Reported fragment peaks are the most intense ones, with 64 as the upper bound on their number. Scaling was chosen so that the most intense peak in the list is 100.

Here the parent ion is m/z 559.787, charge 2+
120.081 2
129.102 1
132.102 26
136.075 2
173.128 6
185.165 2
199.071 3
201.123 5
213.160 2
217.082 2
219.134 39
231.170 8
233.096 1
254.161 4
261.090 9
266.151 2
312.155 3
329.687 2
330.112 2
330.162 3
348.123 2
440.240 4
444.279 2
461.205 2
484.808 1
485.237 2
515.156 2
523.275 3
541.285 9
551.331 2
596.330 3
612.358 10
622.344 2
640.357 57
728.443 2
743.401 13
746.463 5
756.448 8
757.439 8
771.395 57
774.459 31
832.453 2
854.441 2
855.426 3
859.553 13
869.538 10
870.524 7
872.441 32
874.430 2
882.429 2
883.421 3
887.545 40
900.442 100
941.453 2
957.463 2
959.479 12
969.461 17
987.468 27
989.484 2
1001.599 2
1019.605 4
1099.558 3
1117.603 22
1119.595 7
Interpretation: RPWTVMESL, probability 0.99
Modified residues: none
Molecular formula: C50H79N13O14S
Calculated monoisotopic mass: 1117.5590 Da
Matched intensity: 68%
Backbone bonds with an ion: 7 of 8
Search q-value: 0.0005
Protein: Cytoplasmic dynein 1 light intermediate chain 2 (DYNC1LI2, O43237)
Protein's organism: Homo sapiens
Stretches of unproven order: R1-P2
Matched peaks:
* 132.102 = y1
* 199.071 = ES-H2O internal
* 201.123 = y2-H2O
* 217.082 = ES internal
* 219.134 = y2
* 233.096 = ME-CO internal
* 254.161 = b2
* 261.090 = ME internal
* 330.112 = MES-H2O internal
* 330.162 = y3-H2O
* 348.123 = MES internal
* 440.240 = b3
* 461.205 = y4-H2O
* 485.237 = b8-H2O^2
* 523.275 = b4-H2O
* 541.285 = b4
* 612.358 = a5
* 622.344 = b5-H2O
* 640.357 = b5
* 743.401 = a6
* 771.395 = b6
* 872.441 = a7
* 882.429 = b7-H2O
* 883.421 = b7-NH3
* 900.442 = b7
* 959.479 = a8
* 969.461 = b8-H2O
* 987.468 = b8

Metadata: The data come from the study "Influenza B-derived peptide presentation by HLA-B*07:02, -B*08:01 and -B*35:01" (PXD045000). Taxon: Homo sapiens. The spectra come from peptides that were not subjected to protease digestion. Spectra were acquired on Q Exactive.